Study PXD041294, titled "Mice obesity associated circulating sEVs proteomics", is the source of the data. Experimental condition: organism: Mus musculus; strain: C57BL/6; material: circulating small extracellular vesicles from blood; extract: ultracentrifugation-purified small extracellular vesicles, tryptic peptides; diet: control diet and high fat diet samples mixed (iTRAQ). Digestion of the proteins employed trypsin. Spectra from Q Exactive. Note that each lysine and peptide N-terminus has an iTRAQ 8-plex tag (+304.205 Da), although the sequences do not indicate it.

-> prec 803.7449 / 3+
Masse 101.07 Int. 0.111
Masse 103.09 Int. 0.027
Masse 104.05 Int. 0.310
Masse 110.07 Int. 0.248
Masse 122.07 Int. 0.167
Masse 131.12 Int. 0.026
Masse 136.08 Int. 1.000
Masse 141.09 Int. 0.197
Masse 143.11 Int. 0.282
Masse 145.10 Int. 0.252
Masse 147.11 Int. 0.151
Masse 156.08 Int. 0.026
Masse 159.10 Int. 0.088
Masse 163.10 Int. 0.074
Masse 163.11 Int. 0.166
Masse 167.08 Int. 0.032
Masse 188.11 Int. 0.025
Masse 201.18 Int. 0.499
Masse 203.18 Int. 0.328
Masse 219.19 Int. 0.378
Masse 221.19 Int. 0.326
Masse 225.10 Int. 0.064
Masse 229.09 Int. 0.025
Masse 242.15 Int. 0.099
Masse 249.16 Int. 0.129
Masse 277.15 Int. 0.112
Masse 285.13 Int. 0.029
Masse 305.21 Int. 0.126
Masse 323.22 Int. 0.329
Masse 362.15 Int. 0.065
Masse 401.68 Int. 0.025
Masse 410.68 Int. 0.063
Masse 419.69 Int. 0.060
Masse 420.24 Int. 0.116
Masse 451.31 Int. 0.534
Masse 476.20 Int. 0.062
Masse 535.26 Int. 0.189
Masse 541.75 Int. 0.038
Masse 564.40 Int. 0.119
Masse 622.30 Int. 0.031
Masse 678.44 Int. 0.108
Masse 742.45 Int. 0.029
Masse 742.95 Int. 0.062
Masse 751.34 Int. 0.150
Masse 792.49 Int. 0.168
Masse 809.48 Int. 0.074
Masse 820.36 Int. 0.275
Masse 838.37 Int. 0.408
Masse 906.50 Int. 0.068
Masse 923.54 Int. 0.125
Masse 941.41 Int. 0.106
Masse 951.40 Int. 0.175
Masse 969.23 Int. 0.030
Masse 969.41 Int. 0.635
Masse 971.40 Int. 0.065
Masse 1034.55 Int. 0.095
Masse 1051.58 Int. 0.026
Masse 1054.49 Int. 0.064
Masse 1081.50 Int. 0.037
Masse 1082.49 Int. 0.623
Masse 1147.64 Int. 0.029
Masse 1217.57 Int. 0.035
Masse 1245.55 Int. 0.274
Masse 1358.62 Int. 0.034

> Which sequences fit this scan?
1. DDSESMLYLQMNNLK, 99%

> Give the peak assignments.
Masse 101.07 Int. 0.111 imm(Q)
Masse 103.09 Int. 0.027 unknown
Masse 104.05 Int. 0.310 imm(M)
Masse 110.07 Int. 0.248 unknown
Masse 122.07 Int. 0.167 unknown
Masse 131.12 Int. 0.026 unknown
Masse 136.08 Int. 1.000 imm(Y)
Masse 141.09 Int. 0.197 unknown
Masse 143.11 Int. 0.282 unknown
Masse 145.10 Int. 0.252 unknown
Masse 147.11 Int. 0.151 unknown
Masse 156.08 Int. 0.026 unknown
Masse 159.10 Int. 0.088 unknown
Masse 163.10 Int. 0.074 unknown
Masse 163.11 Int. 0.166 unknown
Masse 167.08 Int. 0.032 unknown
Masse 188.11 Int. 0.025 unknown
Masse 201.18 Int. 0.499 unknown
Masse 203.18 Int. 0.328 unknown
Masse 219.19 Int. 0.378 unknown
Masse 221.19 Int. 0.326 unknown
Masse 225.10 Int. 0.064 unknown
Masse 229.09 Int. 0.025 int(NN)
Masse 242.15 Int. 0.099 int(LQ)
Masse 249.16 Int. 0.129 int(LY-CO)
Masse 277.15 Int. 0.112 int(LY)
Masse 285.13 Int. 0.029 unknown
Masse 305.21 Int. 0.126 intact tag
Masse 323.22 Int. 0.329 unknown
Masse 362.15 Int. 0.065 unknown
Masse 401.68 Int. 0.025 unknown
Masse 410.68 Int. 0.063 unknown
Masse 419.69 Int. 0.060 unknown
Masse 420.24 Int. 0.116 b1
Masse 451.31 Int. 0.534 y1
Masse 476.20 Int. 0.062 unknown
Masse 535.26 Int. 0.189 b2
Masse 541.75 Int. 0.038 unknown
Masse 564.40 Int. 0.119 y2
Masse 622.30 Int. 0.031 b3
Masse 678.44 Int. 0.108 y3
Masse 742.45 Int. 0.029 unknown
Masse 742.95 Int. 0.062 unknown
Masse 751.34 Int. 0.150 b4
Masse 792.49 Int. 0.168 y4
Masse 809.48 Int. 0.074 unknown
Masse 820.36 Int. 0.275 b5-H2O
Masse 838.37 Int. 0.408 b5
Masse 906.50 Int. 0.068 y5-NH3
Masse 923.54 Int. 0.125 unknown
Masse 941.41 Int. 0.106 a6
Masse 951.40 Int. 0.175 b6-H2O
Masse 969.23 Int. 0.030 unknown
Masse 969.41 Int. 0.635 b6
Masse 971.40 Int. 0.065 unknown
Masse 1034.55 Int. 0.095 y6-NH3
Masse 1051.58 Int. 0.026 y6
Masse 1054.49 Int. 0.064 a7
Masse 1081.50 Int. 0.037 unknown
Masse 1082.49 Int. 0.623 b7
Masse 1147.64 Int. 0.029 y7-NH3
Masse 1217.57 Int. 0.035 a8
Masse 1245.55 Int. 0.274 b8
Masse 1358.62 Int. 0.034 b9

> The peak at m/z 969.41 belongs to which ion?
At m/z 969.41 the ion is b6, which denotes the first 6 residues (DDSESM), charge 1+.

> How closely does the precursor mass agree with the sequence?
From the calculated m/z, 803.7465, an error of -2.0 ppm follows.

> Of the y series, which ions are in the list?
y1, y2, y3, y4 and y6.